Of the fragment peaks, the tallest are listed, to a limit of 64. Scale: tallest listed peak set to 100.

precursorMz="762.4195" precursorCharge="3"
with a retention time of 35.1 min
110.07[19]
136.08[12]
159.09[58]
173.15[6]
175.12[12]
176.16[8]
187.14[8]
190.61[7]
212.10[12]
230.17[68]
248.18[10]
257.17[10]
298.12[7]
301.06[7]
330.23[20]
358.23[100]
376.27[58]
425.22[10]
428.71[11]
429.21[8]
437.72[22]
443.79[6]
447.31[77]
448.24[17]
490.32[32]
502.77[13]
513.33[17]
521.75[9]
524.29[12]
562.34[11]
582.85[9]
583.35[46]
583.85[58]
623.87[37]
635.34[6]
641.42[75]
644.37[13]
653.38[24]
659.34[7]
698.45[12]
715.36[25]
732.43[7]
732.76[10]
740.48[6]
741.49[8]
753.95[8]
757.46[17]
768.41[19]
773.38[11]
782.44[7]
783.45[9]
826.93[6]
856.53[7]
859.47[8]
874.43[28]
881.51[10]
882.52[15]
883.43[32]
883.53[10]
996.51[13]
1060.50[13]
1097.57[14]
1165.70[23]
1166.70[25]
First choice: [+229.1629]-ETVNSVAEGGANAVLMHK[+229.1629] 0.90
PTMs: a TMT 6/10/11-plex tag on the N-terminus and a TMT 6/10/11-plex tag on K18; Formula: C92[13C]8H167N25[15N]2O31S; Calculated mass: 2284.2251 Da; Protein: 2-amino-3,7-dideoxy-D-threo-hept-6-ulosonate synthase (DQK91_05050, A0A6P1ZKA1); Residues: 42-59; Precursor neutral mass: 2284.237 Da; Residues whose order the peaks leave open: E1-V6, A7-A13
Fragment annotation: imm H 110.07 | cleaved tag 230.17 | y2^2 257.17 | y1 376.27 | y2 513.33 | y3 644.37 | y4 757.46 | y5 856.53 | b6 859.47
Likely also present: [+229.1629]-QPPMVVPPAK[+229.1629] [z=2] - y2 447.31 | y4 641.42 | y5 740.48 | b5 782.44 | b6 881.51

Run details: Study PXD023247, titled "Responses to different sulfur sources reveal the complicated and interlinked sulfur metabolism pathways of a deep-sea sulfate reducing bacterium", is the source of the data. Sample source (organism): Oceanidesulfovibrio marinus. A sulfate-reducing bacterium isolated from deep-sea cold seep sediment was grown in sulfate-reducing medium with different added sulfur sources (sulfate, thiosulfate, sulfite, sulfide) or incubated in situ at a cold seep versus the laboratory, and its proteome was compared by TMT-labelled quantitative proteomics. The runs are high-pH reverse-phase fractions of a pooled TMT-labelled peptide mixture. Sample conditions: run type: fraction series; strain: CS1; material: cells. Proteins were proteolysed with trypsin. The spectra come from Q Exactive Plus, and fragmentation was by HCD.